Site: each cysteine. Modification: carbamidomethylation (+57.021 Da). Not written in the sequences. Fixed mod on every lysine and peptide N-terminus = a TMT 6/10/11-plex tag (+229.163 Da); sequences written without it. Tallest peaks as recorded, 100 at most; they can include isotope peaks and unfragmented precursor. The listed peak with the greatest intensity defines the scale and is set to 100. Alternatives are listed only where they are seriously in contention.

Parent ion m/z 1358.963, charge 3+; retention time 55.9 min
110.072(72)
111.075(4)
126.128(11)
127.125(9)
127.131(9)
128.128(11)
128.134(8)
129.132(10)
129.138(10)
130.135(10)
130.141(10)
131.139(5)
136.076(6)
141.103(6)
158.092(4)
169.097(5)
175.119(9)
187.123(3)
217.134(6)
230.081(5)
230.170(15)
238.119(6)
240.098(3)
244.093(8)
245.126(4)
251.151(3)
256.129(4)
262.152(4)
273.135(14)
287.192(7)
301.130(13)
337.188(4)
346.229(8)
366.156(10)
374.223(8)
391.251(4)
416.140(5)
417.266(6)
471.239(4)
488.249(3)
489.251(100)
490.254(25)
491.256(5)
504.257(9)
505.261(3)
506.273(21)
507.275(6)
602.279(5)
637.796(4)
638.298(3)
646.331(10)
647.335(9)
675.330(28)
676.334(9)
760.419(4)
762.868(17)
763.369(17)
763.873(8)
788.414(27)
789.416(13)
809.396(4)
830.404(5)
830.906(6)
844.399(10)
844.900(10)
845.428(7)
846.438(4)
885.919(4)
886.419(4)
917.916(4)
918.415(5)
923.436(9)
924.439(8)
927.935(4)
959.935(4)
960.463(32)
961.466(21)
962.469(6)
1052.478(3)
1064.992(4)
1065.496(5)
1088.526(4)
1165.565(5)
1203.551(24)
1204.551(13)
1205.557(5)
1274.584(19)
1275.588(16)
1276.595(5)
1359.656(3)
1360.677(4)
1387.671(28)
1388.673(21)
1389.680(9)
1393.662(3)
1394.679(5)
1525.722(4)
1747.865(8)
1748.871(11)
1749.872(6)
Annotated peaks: 175.119 is y1 +R; 262.152 is y2 +S; 506.273 is y4 +PF; 287.192 is b1 +G; 374.223 is b2 +S; 489.251 is b3 +D; 675.330 is b4 +W; 788.414 is b5 +L; 845.428 is b6 +G; 960.463 is b7 +D; 1088.526 is b8 +Q; 1203.551 is b9 +D; 1274.584 is b10 +A; 1387.671 is b11 +I; 762.868 is b12++ +H; 844.399 is b13++ +Y; 917.916 is b14++ +M(ox); 158.092 is y1-NH3; 245.126 is y2-NH3; 646.331 is y6-CH4SO; 809.396 is y7-CH4SO; 923.436 is y8-CH4SO; 1052.478 is y9-CH4SO; 1165.565 is y10-CH4SO; 1747.865 is y16-CH4SO; 471.239 is b3-H2O; 959.935 is b15-NH3++; 346.229 is a2; 647.335 is a4; 760.419 is a5; 141.103 is internal AP-CO; 169.097 is internal AP; 238.119 is internal PAS-H2O; 244.093 is internal DQ; 251.151 is internal IH; 256.129 is internal PAS; 273.135 is internal HY-CO; 301.130 is internal HY; 416.140 is internal GDQD; 110.072 is imm(H); 136.076 is imm(Y); 230.170 is tag ion; 126.128 is reporter; 127.125 is reporter; 127.131 is reporter; 128.128 is reporter; 128.134 is reporter; 129.132 is reporter; 129.138 is reporter; 130.135 is reporter; 130.141 is reporter; 131.139 is reporter; 111.075 is imm(H) iso1; 490.254 is b3 iso1; 491.256 is b3 iso2; 507.275 is y4 iso1; 676.334 is b4 iso1; 763.369 is b12++ iso1; 763.873 is b12++ iso2; 789.416 is b5 iso1; 844.900 is b13++ iso1; 846.438 is b6 iso1; 918.415 is b14++ iso1; 924.439 is y8-CH4SO iso1; 961.466 is b7 iso1; 962.469 is b7 iso2; 1204.551 is b9 iso1; 1205.557 is b9 iso2; 1275.588 is b10 iso1; 1276.595 is b10 iso2; 1388.673 is b11 iso1; 1389.680 is b11 iso2; 1748.871 is y16-CH4SO iso1; 1749.872 is y16-CH4SO iso2
Proposed sequence: GSDWLGDQDAIHYM(ox)TEQAPASVVELENYGM(ox)PFSR
Probability: 0.99
Modified residues: oxidation on M14 and oxidation on M30
Organism: Mus musculus

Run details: Taxonomy: Mus musculus. The sample: strain: C57BL/6 background; material: tibialis anterior muscle; health: mixed: healthy and Duchenne muscular dystrophy models; multiplexed genotypes: wild type, mdx, mdx52 (3 mice each); fraction: IEF fraction 13. Protein digestion was performed with trypsin. Fragmentation was carried out by HCD, with Q Exactive as the instrument.